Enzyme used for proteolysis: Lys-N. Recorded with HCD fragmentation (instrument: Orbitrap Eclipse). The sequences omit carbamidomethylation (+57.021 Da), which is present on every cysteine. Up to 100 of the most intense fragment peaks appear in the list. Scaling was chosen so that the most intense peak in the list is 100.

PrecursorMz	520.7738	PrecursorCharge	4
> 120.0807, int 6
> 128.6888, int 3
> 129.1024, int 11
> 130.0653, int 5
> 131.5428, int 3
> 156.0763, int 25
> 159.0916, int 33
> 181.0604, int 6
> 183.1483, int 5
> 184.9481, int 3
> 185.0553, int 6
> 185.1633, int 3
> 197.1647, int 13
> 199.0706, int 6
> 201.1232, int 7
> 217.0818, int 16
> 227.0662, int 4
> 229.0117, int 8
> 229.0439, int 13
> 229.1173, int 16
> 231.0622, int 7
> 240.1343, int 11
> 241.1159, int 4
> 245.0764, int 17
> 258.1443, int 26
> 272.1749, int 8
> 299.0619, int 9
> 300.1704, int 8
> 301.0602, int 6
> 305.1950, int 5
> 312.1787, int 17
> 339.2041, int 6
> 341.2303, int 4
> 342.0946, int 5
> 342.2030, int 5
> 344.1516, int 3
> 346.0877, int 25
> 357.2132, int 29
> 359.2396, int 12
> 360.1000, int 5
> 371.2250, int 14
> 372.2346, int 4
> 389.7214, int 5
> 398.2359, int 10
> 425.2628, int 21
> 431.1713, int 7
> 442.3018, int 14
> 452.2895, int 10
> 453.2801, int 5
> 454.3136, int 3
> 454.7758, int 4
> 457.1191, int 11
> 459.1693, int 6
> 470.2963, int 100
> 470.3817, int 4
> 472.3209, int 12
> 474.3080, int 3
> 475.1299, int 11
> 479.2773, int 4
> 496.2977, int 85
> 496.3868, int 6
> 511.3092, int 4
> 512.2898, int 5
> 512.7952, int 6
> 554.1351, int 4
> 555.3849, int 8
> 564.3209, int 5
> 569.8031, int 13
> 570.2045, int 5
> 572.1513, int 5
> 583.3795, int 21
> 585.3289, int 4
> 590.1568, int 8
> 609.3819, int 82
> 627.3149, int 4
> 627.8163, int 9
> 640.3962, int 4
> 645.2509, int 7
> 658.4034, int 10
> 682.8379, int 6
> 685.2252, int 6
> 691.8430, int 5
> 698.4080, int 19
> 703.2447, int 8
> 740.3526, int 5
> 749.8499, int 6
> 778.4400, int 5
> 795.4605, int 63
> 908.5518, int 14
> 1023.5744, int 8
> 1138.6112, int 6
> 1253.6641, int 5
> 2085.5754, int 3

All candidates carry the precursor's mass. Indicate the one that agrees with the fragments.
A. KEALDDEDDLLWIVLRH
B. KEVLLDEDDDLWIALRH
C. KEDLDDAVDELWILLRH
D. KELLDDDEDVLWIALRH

(B)
Ion types: b and y; matched: 4 for A, 21 for B, 4 for C and 13 for D.

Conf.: 0.99
Peak labels: 156.0763 (y1), 159.0916 (Imm-W), 201.1232 (internal-EV-CO), 217.0818 (internal-DE-CO), 227.0662 (internal-DE-H2O), 229.1173 (internal-EV), 231.0622 (internal-DD), 240.1343 (b2-H2O), 241.1159 (b2-NH3), 245.0764 (internal-DE), 258.1443 (b2), 272.1749 (internal-LW-CO), 300.1704 (internal-LW), 305.1950 (y5^2), 312.1787 (y2), 339.2041 (b3-H2O), 341.2303 (internal-ALR), 342.2030 (internal-EVL), 346.0877 (internal-DDD), 357.2132 (b3), 389.7214 (y6-NH3^2), 398.2359 (y6^2), 425.2628 (y3), 442.3018 (a4), 452.2895 (b4-H2O), 454.3136 (internal-IALR), 454.7758 (y7^2), 459.1693 (internal-DDDL), 470.2963 (b4), 475.1299 (internal-DEDD), 479.2773 (y4-NH3), 496.2977 (y4), 512.2898 (y8^2), 512.7952 (y8^2 M+1), 555.3849 (a5), 569.8031 (y9^2), 583.3795 (b5), 609.3819 (y5), 627.3149 (y10^2), 682.8379 (y11-H2O^2), 691.8430 (y11^2), 698.4080 (b6), 740.3526 (y12-H2O^2), 778.4400 (y6-NH3), 795.4605 (y6), 908.5518 (y7), 1023.5744 (y8), 1138.6112 (y9)